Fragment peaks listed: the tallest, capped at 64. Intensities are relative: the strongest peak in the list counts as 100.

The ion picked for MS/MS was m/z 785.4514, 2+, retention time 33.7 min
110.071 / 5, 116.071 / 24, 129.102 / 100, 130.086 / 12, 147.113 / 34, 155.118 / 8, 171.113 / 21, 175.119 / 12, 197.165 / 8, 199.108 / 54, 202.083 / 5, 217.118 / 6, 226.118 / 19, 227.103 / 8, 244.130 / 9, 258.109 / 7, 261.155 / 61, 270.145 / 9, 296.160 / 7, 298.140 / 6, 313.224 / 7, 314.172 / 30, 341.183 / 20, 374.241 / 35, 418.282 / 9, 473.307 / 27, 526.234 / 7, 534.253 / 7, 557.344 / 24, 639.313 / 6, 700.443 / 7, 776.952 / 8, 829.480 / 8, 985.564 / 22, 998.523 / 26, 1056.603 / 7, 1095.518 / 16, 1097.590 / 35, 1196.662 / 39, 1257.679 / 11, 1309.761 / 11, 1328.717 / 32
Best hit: KIASNAGVEGAVVINK, probability 99%
Mods: none
Calculated monoisotopic mass: 1568.8886 Da
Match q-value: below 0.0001
Measured neutral mass: 1568.888 Da
Stretches of unproven order: K1-I2, S4-N5, G7-V8, G10-A11
Explained peaks:
147.113,y1 +K
261.155,y2 +N
374.241,y3 +I
473.307,y4 +V
700.443,y7 +GAV
829.480,y8 +E
985.564,y10 +GV
1056.603,y11 +A
1257.679,y13 +SN
1328.717,y14 +A
313.224,b3 +KIA
998.523,b11
1097.590,b12 +V
1196.662,b13 +V
1309.761,b14 +I
129.102,y1-H2O
130.086,y1-NH3
244.130,y2-NH3
171.113,int. AV
202.083,int. SN
258.109,int. EGA

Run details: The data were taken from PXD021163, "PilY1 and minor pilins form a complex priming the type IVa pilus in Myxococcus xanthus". Species of origin: Myxococcus xanthus DK 1622. Recorded for this sample: strain: DK1622 derivative. Cleavage enzyme: trypsin. Note that the instrument was Q Exactive.